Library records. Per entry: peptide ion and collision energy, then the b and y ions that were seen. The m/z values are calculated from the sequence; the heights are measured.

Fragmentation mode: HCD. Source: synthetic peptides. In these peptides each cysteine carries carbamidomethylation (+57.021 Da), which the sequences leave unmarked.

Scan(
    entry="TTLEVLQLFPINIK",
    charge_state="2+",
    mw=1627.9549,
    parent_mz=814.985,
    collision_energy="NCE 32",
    peak_mz=[584.377, 731.445, 1085.672, 445.229, 844.529, 374.240, 972.588, 203.103, 544.298, 1184.740, 316.187, 1313.783, 147.113, 260.197, 657.382, 785.440, 487.324, 898.524, 1426.867],
    RelativeIntensity=[1.000, 0.490, 0.360, 0.330, 0.260, 0.230, 0.210, 0.130, 0.130, 0.130, 0.090, 0.080, 0.070, 0.050, 0.050, 0.040, 0.030, 0.030, 0.030],
    label=["y5", "y6", "y9", "b4", "y7", "y3", "y8", "b2", "b5", "y10", "b3", "y11", "y1", "y2", "b6", "b7", "y4", "b8", "y12"]
)

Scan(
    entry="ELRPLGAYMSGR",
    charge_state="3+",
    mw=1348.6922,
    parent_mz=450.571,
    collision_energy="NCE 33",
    peak_mz=[450.213, 319.172, 613.276, 737.430, 175.119, 666.393, 741.335, 232.140, 900.494, 399.235, 554.290, 610.832, 684.313, 307.142, 609.372, 225.610, 243.134, 369.219, 371.171],
    RelativeIntensity=[1.000, 0.970, 0.410, 0.400, 0.280, 0.260, 0.130, 0.120, 0.120, 0.110, 0.090, 0.040, 0.040, 0.030, 0.030, 0.020, 0.020, 0.020, 0.020],
    label=["y4", "y3", "y5", "b7", "y1", "b6", "y7", "y2", "b8", "b3", "y10++", "y11++", "y6", "y5++", "b5", "y4++", "b2", "b7++", "y7++"]
)

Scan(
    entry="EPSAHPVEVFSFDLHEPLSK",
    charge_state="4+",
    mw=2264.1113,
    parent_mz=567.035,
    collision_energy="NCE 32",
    peak_mz=[586.801, 660.335, 444.282, 710.383, 234.145, 543.285, 412.237, 938.494, 573.324, 355.695, 147.113, 469.751, 823.467, 872.451, 680.346, 1172.595, 651.335, 1085.563, 709.869, 627.656, 774.391, 581.970, 227.103],
    RelativeIntensity=[1.000, 0.759, 0.684, 0.468, 0.342, 0.342, 0.279, 0.279, 0.240, 0.215, 0.203, 0.190, 0.190, 0.190, 0.165, 0.165, 0.152, 0.139, 0.127, 0.089, 0.089, 0.038, 0.025],
    label=["y10++", "y11++", "y4", "y6", "y2", "y9++", "y7++", "y8", "y5", "y6++", "y1", "y8++", "y7", "y15++", "y18+++", "y10", "y17+++", "y9", "y12++", "y16+++", "y13++", "y15+++", "b2"]
)